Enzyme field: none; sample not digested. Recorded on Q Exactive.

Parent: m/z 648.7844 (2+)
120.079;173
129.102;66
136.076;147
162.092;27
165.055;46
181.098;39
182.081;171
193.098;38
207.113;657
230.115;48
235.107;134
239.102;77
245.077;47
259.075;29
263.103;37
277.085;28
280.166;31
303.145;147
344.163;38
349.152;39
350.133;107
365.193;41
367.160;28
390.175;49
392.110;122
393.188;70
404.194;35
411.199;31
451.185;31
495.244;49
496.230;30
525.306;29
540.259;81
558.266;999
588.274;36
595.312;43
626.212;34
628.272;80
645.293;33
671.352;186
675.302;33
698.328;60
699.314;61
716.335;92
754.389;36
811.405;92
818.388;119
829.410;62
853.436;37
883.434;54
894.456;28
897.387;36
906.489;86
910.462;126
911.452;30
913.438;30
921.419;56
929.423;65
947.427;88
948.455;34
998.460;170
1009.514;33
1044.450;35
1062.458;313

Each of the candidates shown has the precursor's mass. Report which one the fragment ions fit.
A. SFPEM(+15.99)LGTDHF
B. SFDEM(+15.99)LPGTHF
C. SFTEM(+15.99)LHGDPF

SFDEM(+15.99)LPGTHF (B). Matched b and y ions: 3 for A, 10 for B and 2 for C.

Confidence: 0.99
What each peak is: 303.145: y2, 404.194: y3, 558.266: y5, 671.352: y6, 818.388: y7, 947.427: y8, 1062.458: y9, 235.107: b2, 350.133: b3, 626.212: b5, 540.259: y5-H2O, 754.389: y7-CH4SO, 883.434: y8-CH4SO, 929.423: y8-H2O, 998.460: y9-CH4SO, 1044.450: y9-H2O, 675.302: b6-CH4SO, 207.113: a2, 245.077: internal-DE, 259.075: internal-EM(+15.99)-H2O, 263.103: internal-FD, 277.085: internal-EM(+15.99), 392.110: internal-DEM(+15.99), 393.188: internal-PGTH, 120.079: imm. F